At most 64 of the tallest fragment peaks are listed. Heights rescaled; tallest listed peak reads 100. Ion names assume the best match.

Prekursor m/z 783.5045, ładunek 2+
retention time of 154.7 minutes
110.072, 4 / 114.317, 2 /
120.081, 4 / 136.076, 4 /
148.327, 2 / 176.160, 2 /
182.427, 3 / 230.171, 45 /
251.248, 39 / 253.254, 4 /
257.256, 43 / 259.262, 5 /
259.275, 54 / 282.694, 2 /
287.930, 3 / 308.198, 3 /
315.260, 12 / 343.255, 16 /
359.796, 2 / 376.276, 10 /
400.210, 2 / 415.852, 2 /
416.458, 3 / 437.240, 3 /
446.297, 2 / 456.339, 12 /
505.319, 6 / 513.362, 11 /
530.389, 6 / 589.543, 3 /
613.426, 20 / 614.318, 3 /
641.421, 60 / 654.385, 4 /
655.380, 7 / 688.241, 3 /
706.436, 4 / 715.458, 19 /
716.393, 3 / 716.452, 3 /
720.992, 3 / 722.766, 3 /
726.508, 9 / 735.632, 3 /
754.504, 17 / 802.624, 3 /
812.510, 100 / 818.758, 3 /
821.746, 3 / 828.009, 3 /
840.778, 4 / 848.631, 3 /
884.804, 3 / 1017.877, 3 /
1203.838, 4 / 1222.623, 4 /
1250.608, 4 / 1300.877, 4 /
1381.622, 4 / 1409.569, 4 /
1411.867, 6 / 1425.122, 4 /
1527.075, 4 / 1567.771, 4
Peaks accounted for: 376.276 -> y1 +K[+229.1629]; 505.319 -> y2 +E; 715.458 -> y4 +PI; 812.510 -> y5 +P; 343.255 -> b1 +[+229.1629]-L; 456.339 -> b2 +L; 513.362 -> b3 +G; 641.421 -> b4 +Q; 754.504 -> b5 +I; 315.260 -> a1; 613.426 -> a4; 726.508 -> a5; 308.198 -> int(IPP); 437.240 -> int(PPIE); 230.171 -> cleaved tag
Plausible peptides:
1) [+229.1629]-LLGQIPPIEK[+229.1629] | 99%
Share of listed intensity explained: 54%
Bond coverage: 8 of 9
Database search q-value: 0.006
Order taken from the database: P7-I8

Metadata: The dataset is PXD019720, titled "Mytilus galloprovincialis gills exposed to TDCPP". Organism: Mytilus galloprovincialis. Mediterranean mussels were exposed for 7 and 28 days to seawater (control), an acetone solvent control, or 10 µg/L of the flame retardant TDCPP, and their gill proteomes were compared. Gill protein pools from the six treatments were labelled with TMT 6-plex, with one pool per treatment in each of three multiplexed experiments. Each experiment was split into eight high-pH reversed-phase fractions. Experimental condition: run type: fraction series; material: gills; mixed conditions: control, solvent control (acetone) and TDCPP 10 µg/L at 7 and 28 days; extract: high pH reversed-phase peptide fraction; fraction: fraction 7. The enzyme used for digestion was trypsin. Instrument = LTQ Orbitrap Elite.